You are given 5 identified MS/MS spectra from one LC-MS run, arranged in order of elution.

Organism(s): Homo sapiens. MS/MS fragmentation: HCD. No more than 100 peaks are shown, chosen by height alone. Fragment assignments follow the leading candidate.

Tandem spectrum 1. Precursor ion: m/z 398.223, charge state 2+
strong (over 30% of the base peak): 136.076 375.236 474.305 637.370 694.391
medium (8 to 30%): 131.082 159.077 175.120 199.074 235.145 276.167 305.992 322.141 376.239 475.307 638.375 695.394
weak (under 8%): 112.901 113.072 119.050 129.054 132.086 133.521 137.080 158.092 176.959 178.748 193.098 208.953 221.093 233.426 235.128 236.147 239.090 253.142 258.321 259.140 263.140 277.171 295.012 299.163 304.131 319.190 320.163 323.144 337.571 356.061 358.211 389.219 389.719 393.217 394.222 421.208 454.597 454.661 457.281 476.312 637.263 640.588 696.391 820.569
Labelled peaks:
175.120: y1
276.167: y2
375.236: y3
474.305: y4
637.370: y5
319.190: y5^2
694.391: y6
159.077: b2
322.141: b3
421.208: b4
158.092: y1-NH3
259.140: y2-NH3
358.211: y3-NH3
457.281: y4-NH3
304.131: b3-H2O
131.082: a2
393.217: a4
389.219: precursor-H2O^2
193.098: GY-CO internal
221.093: GY internal
235.145: YV-CO internal
263.140: YV internal
320.163: GYV internal
136.076: imm(Y)
132.086: a2+i
137.080: imm(Y)+i
236.147: YV-CO internal+i
277.171: y2+i
323.144: b3+i
376.239: y3+i
389.719: precursor-H2O^2+i
475.307: y4+i
476.312: y4+2i
638.375: y5+i
695.394: y6+i
Best match: TGYVVTR 0.99
Molecular formula: C35H58N10O11 | Matched intensity: 91%

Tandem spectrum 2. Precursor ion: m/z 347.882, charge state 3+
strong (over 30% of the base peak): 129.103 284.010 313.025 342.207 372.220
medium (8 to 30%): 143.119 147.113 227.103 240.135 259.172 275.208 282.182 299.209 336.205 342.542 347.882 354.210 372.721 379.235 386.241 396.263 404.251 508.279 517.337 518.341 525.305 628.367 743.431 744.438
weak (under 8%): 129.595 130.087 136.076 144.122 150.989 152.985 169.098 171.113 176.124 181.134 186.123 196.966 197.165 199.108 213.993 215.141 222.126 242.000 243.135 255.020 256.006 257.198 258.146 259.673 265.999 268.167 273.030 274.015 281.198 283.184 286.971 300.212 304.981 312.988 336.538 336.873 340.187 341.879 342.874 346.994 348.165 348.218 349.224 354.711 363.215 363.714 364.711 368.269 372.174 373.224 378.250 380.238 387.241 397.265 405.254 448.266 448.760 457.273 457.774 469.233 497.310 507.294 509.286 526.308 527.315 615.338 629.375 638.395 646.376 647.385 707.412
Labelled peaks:
147.113: y1
275.208: y2
404.251: y3
517.337: y4
259.172: y4^2
646.376: y5
743.431: y6
372.220: y6^2
457.273: y8^2
186.123: b2
299.209: b3
396.263: b4
525.305: b5
638.395: b6
448.266: b8^2
129.103: y1-H2O
130.087: y1-NH3
257.198: y2-H2O
129.595: y2-NH3^2
386.241: y3-H2O
628.367: y5-H2O
363.215: y6-H2O^2
448.760: y8-NH3^2
169.098: b2-NH3
281.198: b3-H2O
282.182: b3-NH3
378.250: b4-H2O
379.235: b4-NH3
507.294: b5-H2O
508.279: b5-NH3
368.269: a4
497.310: a5
341.879: precursor-H2O^3
342.207: precursor-NH3^3
347.882: precursor^3
143.119: GL-CO internal
171.113: GL internal
199.108: PE-CO internal
215.141: EL-CO internal
227.103: PE internal
240.135: EK-H2O internal
243.135: EL internal
258.146: EK internal
268.167: GLP internal
340.187: LPE internal
469.233: PELE internal
144.122: GL-CO internal+i
259.673: y4^2+i
283.184: b3-NH3+i
300.212: b3+i
342.542: precursor-NH3^3+i
342.874: precursor-NH3^3+2i
348.218: precursor^3+i
363.714: y6-H2O^2+i
372.721: y6^2+i
373.224: y6^2+2i
380.238: b4-NH3+i
387.241: y3-H2O+i
397.265: b4+i
405.254: y3+i
457.774: y8^2+i
509.286: b5-NH3+i
518.341: y4+i
526.308: b5+i
527.315: b5+2i
629.375: y5-H2O+i
647.385: y5+i
744.438: y6+i
Best match: KGLPELEKK 0.99
Molecular formula: C47H84N12O14 | Matched intensity: 70%

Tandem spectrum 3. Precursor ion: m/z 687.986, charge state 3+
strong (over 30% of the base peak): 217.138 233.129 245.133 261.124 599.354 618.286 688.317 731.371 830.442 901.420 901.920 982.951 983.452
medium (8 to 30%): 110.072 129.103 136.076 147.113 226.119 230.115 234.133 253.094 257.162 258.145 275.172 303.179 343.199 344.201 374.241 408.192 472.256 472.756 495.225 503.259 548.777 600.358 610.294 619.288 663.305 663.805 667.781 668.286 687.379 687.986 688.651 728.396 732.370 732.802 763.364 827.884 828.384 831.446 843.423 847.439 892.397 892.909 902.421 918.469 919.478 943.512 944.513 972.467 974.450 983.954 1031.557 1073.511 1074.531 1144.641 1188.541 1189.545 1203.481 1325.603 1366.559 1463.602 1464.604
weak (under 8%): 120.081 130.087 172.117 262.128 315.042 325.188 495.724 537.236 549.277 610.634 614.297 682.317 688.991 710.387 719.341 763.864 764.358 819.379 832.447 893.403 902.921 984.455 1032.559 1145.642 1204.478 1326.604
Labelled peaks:
147.113: y1
275.172: y2
374.241: y3
599.354: y5
728.396: y6
843.423: y7
972.467: y8
1073.511: y9
1188.541: y10
1325.603: y11
663.305: y11^2
763.364: y13^2
827.884: y14^2
901.420: y15^2
982.951: y16^2
261.124: b2
408.192: b3
537.236: b4
495.225: b8^2
667.781: b11^2
1463.602: b12
129.103: y1-H2O
130.087: y1-NH3
257.162: y2-H2O
258.145: y2-NH3
710.387: y6-H2O
819.379: y14-NH3^2
719.341: b6-H2O
233.129: a2
682.317: precursor-NH3^3
687.986: precursor^3
226.119: PQ internal
253.094: HD internal
325.188: PQV internal
110.072: imm(H)
120.081: imm(F)
136.076: imm(Y)
234.133: a2+i
262.128: b2+i
495.724: b8^2+i
600.358: y5+i
663.805: y11^2+i
668.286: b11^2+i
688.317: precursor^3+i
688.651: precursor^3+2i
688.991: precursor^3+3i
763.864: y13^2+i
828.384: y14^2+i
901.920: y15^2+i
902.421: y15^2+2i
902.921: y15^2+3i
983.452: y16^2+i
983.954: y16^2+2i
984.455: y16^2+3i
1189.545: y10+i
1326.604: y11+i
1464.604: b12+i
Best match: PYFESLHDTEDEPQVQK 0.99
Molecular formula: C91H132N22O33 | Matched intensity: 58%

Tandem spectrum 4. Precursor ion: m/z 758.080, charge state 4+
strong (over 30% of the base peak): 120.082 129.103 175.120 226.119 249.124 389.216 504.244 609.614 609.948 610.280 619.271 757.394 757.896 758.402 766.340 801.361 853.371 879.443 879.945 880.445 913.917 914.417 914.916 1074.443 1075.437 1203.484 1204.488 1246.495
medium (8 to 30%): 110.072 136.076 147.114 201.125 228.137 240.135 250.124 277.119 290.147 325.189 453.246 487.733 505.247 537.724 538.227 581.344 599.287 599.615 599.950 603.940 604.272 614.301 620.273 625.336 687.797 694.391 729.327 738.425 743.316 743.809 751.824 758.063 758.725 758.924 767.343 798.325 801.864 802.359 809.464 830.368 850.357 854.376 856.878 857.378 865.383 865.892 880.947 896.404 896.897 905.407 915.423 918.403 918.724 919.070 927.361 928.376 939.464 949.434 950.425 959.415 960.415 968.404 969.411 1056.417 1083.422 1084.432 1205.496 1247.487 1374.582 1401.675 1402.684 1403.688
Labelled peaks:
175.120: y1
290.147: y2
389.216: y3
504.244: y4
619.271: y5
766.340: y6
853.371: y7
968.404: y8
1083.422: y9
1246.495: y10
1374.582: y11
687.797: y11^2
751.824: y12^2
801.361: y13^2
865.383: y14^2
913.917: y15^2
609.614: y15^3
918.403: y23^3
277.119: b2
614.301: b5
729.327: b6
830.368: b7
959.415: b8
1074.443: b9
537.724: b9^2
1203.484: b10
743.316: y12-NH3^2
856.878: y14-NH3^2
905.407: y15-NH3^2
249.124: a2
201.125: SL internal
226.119: PQ internal
228.137: QV internal
325.189: PQV internal
453.246: PQVQ internal
581.344: PQVQK internal
110.072: imm(H)
120.082: imm(F)
136.076: imm(Y)
505.247: y4+i
538.227: b9^2+i
609.948: y15^3+i
610.280: y15^3+2i
620.273: y5+i
767.343: y6+i
801.864: y13^2+i
802.359: y13^2+2i
854.376: y7+i
857.378: y14-NH3^2+i
865.892: y14^2+i
914.417: y15^2+i
914.916: y15^2+2i
915.423: y15^2+3i
960.415: b8+i
969.411: y8+i
1075.437: b9+i
1084.432: y9+i
1204.488: b10+i
1205.496: b10+2i
1247.487: y10+i
Best match: FESLHDTEDEPQVQKYDDSFDDVDR 0.99
Molecular formula: C129H185N33O52 | Matched intensity: 65%

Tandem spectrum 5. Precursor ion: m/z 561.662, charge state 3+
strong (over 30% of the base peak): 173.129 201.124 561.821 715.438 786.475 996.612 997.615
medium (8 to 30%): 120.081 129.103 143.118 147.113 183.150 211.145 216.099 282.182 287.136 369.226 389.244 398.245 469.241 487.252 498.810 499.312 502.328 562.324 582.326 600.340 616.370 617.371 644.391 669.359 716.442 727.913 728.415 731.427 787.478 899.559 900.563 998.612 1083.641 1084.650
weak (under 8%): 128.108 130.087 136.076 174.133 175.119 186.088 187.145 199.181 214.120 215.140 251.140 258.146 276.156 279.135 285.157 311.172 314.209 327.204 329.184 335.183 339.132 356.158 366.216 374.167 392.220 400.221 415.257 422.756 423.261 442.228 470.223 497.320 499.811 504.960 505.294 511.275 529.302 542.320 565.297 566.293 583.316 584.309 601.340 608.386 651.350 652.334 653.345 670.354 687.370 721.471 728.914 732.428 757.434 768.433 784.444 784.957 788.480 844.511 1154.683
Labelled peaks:
147.113: y1
276.156: y2
389.244: y3
502.328: y4
616.370: y5
715.438: y6
786.475: y7
899.559: y8
996.612: y9
498.810: y9^2
1083.641: y10
542.320: y10^2
1154.683: y11
201.124: b2
314.209: b3
415.257: b4
529.302: b5
600.340: b6
687.370: b7
129.103: y1-H2O
130.087: y1-NH3
258.146: y2-H2O
582.326: b6-H2O
583.316: b6-NH3
669.359: b7-H2O
173.129: a2
183.150: PL-CO internal
186.088: NA internal
187.145: LT-CO internal
211.145: PL internal
214.120: VN internal
215.140: LT internal
216.099: TN internal
282.182: PLA internal
285.157: AVN internal
287.136: TNA internal
311.172: LTN-H2O internal
327.204: VNL internal
329.184: LTN internal
374.167: TNAS internal
400.221: LTNA internal
174.133: a2+i
499.312: y9^2+i
499.811: y9^2+2i
601.340: b6+i
617.371: y5+i
716.442: y6+i
787.478: y7+i
788.480: y7+2i
900.563: y8+i
997.615: y9+i
998.612: y9+2i
1084.650: y10+i
Best match: SILTNASPLAVNLLEK 0.99
Molecular formula: C75H131N19O24 | Matched intensity: 71%